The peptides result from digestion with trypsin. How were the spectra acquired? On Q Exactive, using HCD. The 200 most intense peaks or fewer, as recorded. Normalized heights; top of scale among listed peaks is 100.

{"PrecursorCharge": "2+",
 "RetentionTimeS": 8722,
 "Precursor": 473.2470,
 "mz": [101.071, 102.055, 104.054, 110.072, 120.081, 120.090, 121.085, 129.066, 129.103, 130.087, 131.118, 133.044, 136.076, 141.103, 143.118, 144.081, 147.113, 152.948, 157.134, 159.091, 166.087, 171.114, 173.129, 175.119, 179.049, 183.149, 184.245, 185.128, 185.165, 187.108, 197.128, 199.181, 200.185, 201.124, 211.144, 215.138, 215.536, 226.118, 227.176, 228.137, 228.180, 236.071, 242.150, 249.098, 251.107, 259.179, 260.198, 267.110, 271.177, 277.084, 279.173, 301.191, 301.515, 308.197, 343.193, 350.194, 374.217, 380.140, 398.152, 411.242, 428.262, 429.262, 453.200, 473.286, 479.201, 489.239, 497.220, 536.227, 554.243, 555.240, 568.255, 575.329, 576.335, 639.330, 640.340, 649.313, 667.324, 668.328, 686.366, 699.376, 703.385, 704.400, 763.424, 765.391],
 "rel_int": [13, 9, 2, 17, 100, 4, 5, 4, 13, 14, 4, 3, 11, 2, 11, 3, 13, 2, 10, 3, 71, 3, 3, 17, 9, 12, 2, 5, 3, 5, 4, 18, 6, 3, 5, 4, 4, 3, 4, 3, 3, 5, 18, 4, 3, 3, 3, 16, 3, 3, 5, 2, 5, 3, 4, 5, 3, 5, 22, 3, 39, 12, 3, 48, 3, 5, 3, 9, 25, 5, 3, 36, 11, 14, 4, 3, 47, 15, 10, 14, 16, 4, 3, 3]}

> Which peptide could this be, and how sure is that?
EHMVGIIF (very high, 98%)

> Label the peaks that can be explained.
102.055: a(1)+
104.054: immonium M
110.072: immonium H
120.081: immonium F
121.085: immonium F isotope
143.118: int. GI-CO
166.087: y(1)+
171.114: int. GI
199.181: int. II-CO
200.185: int. II-CO isotope
227.176: int. II
249.098: b(2)-H2O+
267.110: b(2)+
279.173: y(2)+
380.140: b(3)-H2O+
398.152: b(3)+
497.220: b(4)+
536.227: b(5)-H2O+
554.243: b(5)+
639.330: a(6)+
649.313: b(6)-H2O+
667.324: b(6)+
668.328: b(6)+ isotope